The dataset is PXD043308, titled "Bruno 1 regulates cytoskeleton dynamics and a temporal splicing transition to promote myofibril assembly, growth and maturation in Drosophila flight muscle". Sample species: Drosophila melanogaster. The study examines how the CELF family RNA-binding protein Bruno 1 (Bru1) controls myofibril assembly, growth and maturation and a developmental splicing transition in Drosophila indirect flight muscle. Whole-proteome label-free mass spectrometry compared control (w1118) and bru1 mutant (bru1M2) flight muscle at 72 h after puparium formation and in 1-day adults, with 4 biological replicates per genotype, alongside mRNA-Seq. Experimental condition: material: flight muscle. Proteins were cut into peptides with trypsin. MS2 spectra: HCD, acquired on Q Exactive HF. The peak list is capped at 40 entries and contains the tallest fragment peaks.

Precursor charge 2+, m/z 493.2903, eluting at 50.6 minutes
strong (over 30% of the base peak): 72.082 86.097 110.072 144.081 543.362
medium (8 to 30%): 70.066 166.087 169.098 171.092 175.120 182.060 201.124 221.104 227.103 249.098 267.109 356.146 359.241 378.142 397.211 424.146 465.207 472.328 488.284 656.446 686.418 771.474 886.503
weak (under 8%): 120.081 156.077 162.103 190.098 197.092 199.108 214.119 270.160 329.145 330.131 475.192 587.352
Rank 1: VN[Deamidated]DIALAIR [0.90]; or VNDIALAIR via the M+1 peak [0.05]
Either deamidation, or the instrument picked a heavier isotope.
Elemental formula: C43H76N12O14 | Calculated monoisotopic mass: 984.5604 Da | Precursor error: +5.7 ppm | Share of listed intensity explained: 48% | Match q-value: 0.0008 | Protein match: Cytochrome c oxidase subunit 5A, mitochondrial (COX5A, Q94514)
Explained peaks (first sequence): V immonium (72.082), L/I immonium (86.097), y(1) (175.120), b(2)-H2O (197.092), b(3) (330.131), y(3) (359.241), y(4) (472.328), y(5) (543.362), y(6) (656.446), y(7) (771.474), y(8) (886.503)